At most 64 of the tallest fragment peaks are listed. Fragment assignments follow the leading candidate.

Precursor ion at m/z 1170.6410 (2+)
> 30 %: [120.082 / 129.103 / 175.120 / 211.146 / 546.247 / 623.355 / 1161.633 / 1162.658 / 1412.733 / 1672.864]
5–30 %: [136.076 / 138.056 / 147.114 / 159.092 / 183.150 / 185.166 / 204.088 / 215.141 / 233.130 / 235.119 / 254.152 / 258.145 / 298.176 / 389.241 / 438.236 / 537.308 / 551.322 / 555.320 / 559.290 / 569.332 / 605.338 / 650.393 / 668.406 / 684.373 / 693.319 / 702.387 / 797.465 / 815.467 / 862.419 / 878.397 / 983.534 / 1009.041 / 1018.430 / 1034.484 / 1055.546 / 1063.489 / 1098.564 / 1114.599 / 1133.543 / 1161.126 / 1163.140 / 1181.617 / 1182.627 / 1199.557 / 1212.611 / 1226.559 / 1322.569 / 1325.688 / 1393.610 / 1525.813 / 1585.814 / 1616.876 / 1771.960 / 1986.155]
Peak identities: 147.114 y(1) | 389.241 y(3) | 623.355 y(5) | 983.534 y(8) | 1098.564 y(9) | 1212.611 y(10) | 1325.688 y(11) | 1412.733 y(12) | 1525.813 y(13) | 1672.864 y(14) | 1771.960 y(15) | 1009.041 y(18)^2+ | 211.146 b(2) | 569.332 b(6) | 668.406 b(7) | 815.467 b(8) | 129.103 y(1)-H2O | 258.145 y(2)-H2O | 605.338 y(5)-H2O | 551.322 b(6)-H2O | 650.393 b(7)-H2O | 797.465 b(8)-H2O | 183.150 a(2) | 1161.633 prec-H2O^2+ | 235.119 int PH | 298.176 int PLS | 555.320 int PLSGTV | 120.082 F immonium
Ranked matches:
1) LPLSGTVFLSLNDMTKPHLEK (prob. 99%)
Modified residues: none | Formula: C106H174N26O31S | Monoisotopic mass: 2339.2559 Da | Precursor error: +4.9 ppm | Matched intensity: 56% | Observed mass: 2339.267 Da | Order not fixed by the main ion series: L1-P2, S4-T6, M14-K16, P17-H18, L19-E20

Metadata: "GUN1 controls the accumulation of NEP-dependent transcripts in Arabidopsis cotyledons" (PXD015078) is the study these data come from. Source organism: Arabidopsis thaliana. Experimental condition: strain: Col-0; genotype: wild type; material: seedlings (cotyledons); treatment: lincomycin; time: 6 days after sowing; extract: soluble protein fraction. Digestion protease: trypsin. Tandem mass spectra were obtained on Q Exactive.